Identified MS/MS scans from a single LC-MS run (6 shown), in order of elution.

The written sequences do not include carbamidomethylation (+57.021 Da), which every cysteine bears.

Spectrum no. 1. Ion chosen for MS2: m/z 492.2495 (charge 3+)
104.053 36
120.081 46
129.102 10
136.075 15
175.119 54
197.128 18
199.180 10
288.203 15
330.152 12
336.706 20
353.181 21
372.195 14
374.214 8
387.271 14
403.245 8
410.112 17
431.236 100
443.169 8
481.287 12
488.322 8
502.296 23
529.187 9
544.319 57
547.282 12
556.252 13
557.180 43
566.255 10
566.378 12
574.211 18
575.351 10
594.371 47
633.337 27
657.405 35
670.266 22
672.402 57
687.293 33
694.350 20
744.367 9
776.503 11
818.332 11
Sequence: MPACNIMLLGAQR 99%
Mass error: +0.8 ppm
Ion assignments: 104.053 -> imm(M), 175.119 -> y1, 374.214 -> y3, 431.236 -> y4, 443.169 -> int PACN, 544.319 -> y5, 556.252 -> int PACNI, 557.180 -> b5-17, 574.211 -> b5, 657.405 -> y6, 670.266 -> b6-17, 687.293 -> b6, 818.332 -> b7

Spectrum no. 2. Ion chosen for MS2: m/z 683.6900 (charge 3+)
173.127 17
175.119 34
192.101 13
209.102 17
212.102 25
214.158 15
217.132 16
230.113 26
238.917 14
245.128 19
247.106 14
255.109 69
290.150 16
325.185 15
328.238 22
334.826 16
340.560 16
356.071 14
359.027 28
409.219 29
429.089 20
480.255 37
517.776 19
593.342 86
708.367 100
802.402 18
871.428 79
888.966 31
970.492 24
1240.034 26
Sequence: [Carbamyl]-TQLIAHDKEVYDIAFSR 90%
Mass error: +7.5 ppm
Ion assignments: 175.119 -> y1, 209.102 -> int AH, 255.109 -> b2-18, 409.219 -> y3, 480.255 -> y4, 593.342 -> y5, 708.367 -> y6, 871.428 -> y7, 888.966 -> y15^2, 970.492 -> y8

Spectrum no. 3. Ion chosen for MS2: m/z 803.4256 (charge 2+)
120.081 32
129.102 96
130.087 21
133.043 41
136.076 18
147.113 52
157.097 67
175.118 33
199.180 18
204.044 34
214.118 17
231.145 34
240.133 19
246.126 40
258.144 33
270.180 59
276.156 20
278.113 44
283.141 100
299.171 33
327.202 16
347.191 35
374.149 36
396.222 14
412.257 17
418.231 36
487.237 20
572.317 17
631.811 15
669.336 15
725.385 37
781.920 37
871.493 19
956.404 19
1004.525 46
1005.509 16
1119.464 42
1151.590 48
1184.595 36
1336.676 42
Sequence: [Carbamyl]-LLGQFSEKELAAEK 99%
Mass error: -2.7 ppm
Ion assignments: 120.081 -> imm(F), 129.102 -> a1, 130.087 -> y1-17, 147.113 -> y1, 157.097 -> b1, 258.144 -> y2-18, 270.180 -> b2, 276.156 -> y2, 299.171 -> int LGQ, 327.202 -> b3, 347.191 -> y3, 418.231 -> y4, 631.811 -> y11-17^2, 725.385 -> y13^2, 1004.525 -> y9, 1151.590 -> y10, 1336.676 -> y12

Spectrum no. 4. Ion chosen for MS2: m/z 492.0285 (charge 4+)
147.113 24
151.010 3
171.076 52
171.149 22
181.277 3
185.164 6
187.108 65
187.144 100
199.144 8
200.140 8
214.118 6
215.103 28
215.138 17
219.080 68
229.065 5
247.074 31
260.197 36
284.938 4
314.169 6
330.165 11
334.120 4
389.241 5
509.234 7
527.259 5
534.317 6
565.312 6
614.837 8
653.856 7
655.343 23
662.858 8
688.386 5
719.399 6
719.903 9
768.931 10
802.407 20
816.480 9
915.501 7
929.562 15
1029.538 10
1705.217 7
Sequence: TLDVVLEEHLKEIADLK 99%
Mass error: +1.0 ppm
Ion assignments: 147.113 -> y1, 187.144 -> a2, 215.138 -> b2, 260.197 -> y2, 314.169 -> int DVV, 330.165 -> b3, 509.234 -> int LEEH, 653.856 -> y11-18^2, 662.858 -> y11^2, 688.386 -> y6, 719.399 -> y12^2, 719.903 -> y12^2 M+1, 768.931 -> y13^2, 816.480 -> y7, 929.562 -> y8

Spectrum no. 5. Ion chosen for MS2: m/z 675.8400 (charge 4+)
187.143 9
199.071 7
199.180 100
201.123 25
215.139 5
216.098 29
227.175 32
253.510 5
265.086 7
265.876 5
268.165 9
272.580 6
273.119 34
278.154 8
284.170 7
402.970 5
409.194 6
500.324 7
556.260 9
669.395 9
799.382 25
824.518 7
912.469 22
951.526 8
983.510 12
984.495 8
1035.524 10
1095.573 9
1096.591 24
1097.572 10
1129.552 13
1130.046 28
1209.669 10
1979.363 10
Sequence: LLSQGMTEEEEDKLLALKDFMMK picked at isotope +1 90%
Ion assignments: 199.180 -> a2, 201.123 -> int LS, 216.098 -> int SQ, 227.175 -> b2, 273.119 -> int SQG, 278.154 -> y2, 409.194 -> y3, 556.260 -> y4, 669.395 -> y11^2, 799.382 -> y6, 912.469 -> y7, 983.510 -> y8, 1035.524 -> y17^2, 1096.591 -> y9, 1129.552 -> y19^2, 1130.046 -> y19^2 M+1, 1209.669 -> y10

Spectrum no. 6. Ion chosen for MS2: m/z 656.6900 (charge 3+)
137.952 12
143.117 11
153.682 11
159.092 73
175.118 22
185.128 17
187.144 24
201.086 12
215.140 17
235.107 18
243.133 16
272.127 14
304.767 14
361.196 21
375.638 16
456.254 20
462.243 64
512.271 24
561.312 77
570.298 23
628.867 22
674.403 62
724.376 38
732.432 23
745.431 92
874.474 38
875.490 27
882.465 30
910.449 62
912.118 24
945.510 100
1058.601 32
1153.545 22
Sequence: GRLEGGPGWLAEAIVTWR 99%
Mass error: +5.3 ppm
Ion assignments: 159.092 -> imm(W), 175.118 -> y1, 185.128 -> int LA, 201.086 -> int AE, 243.133 -> int LE, 361.196 -> y2, 456.254 -> b4, 462.243 -> y3, 512.271 -> b10^2, 561.312 -> y4, 570.298 -> b6, 674.403 -> y5, 724.376 -> b8, 745.431 -> y6, 874.474 -> y7, 910.449 -> b9, 945.510 -> y8, 1058.601 -> y9

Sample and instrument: The sample under study is from Homo sapiens. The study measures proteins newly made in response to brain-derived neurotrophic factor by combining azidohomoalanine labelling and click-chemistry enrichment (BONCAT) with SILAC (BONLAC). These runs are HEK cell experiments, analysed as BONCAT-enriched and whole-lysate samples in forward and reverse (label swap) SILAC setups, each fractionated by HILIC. Sample conditions: material: cultured cells; fraction: HILIC fraction 11. The digestion used trypsin. Fragmented by HCD.